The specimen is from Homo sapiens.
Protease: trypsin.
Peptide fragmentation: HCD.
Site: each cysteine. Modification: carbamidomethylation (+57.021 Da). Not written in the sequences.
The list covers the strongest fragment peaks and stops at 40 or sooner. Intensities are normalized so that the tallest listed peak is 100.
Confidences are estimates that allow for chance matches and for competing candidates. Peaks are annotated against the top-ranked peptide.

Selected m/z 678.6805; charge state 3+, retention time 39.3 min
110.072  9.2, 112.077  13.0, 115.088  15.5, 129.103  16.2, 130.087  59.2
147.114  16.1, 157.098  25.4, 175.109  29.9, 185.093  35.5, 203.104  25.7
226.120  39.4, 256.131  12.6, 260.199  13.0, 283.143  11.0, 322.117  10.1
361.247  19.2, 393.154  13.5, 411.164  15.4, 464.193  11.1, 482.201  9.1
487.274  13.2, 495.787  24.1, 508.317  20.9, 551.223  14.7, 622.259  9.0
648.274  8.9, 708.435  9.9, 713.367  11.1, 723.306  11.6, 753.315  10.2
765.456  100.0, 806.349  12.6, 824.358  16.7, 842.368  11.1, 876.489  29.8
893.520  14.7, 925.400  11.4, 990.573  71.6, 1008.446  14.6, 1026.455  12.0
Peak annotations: 110.072 (imm. H) | 129.103 (y1-H2O) | 130.087 (y1-NH3) | 147.114 (y1) | 175.109 (a2) | 185.093 (b2-H2O) | 203.104 (b2) | 226.120 (PQ internal) | 256.131 (b3-H2O) | 260.199 (y2) | 283.143 (PQG internal) | 361.247 (y3) | 411.164 (ASN[Deamidated]H internal) | 487.274 (y9-NH3^2+) | 495.787 (y9^2+) | 508.317 (y4) | 708.435 (y6) | 753.315 (b8-H2O) | 765.456 (y7) | 824.358 (b9-H2O) | 842.368 (b9) | 876.489 (y8-NH3) | 893.520 (y8) | 925.400 (b10-H2O) | 990.573 (y9) | 1026.455 (b11-H2O)
Peptide matches:
- TTASN[Deamidated]HASATTPQGSLFTLK	0.99
PTMs: deamidation on N5
Elemental formula: C87H140N24O32
Calculated mass: 2033.0065 Da
Share of listed intensity explained: 78%
Bonds covered: 10 of 19
From protein: Leucine-rich repeat transmembrane protein FLRT1 (FLRT1, Q9NZU1)
Precursor neutral mass: 2033.020 Da
Residues whose order the peaks leave open: A3-A9, S15-L16